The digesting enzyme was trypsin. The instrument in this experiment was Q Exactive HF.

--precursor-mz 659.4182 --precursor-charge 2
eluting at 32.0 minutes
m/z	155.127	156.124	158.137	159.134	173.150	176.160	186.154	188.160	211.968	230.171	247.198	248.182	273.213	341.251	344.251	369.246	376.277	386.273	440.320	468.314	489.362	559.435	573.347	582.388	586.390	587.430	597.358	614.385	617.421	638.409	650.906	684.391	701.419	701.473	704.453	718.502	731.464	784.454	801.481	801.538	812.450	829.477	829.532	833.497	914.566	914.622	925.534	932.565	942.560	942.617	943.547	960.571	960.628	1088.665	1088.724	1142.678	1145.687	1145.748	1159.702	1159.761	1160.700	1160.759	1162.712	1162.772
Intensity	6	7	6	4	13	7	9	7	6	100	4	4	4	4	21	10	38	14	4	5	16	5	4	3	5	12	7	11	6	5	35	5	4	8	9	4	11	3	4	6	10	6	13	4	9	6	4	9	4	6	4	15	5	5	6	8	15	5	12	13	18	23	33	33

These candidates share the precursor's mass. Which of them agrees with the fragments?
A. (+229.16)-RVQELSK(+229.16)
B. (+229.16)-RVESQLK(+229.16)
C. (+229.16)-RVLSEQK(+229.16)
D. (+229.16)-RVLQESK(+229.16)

(B)
Count the b and y ions that match: 5 for A, 11 for B, 5 for C and 5 for D.

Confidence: almost certain, 99%
Annotation: 230.17 is intact tag | 376.28 is y1 | 386.27 is b1 | 468.31 is b2-NH3 | 489.36 is y2 | 586.39 is a3 | 597.36 is b3-NH3 | 614.39 is b3 | 617.42 is y3 | 650.91 is prec-NH3++ | 684.39 is b4-NH3 | 701.42 is b4 | 704.45 is y4 | 801.48 is a5 | 812.45 is b5-NH3 | 829.48 is b5 | 833.50 is y5 | 914.57 is a6 | 925.53 is b6-NH3 | 932.57 is y6 | 942.56 is b6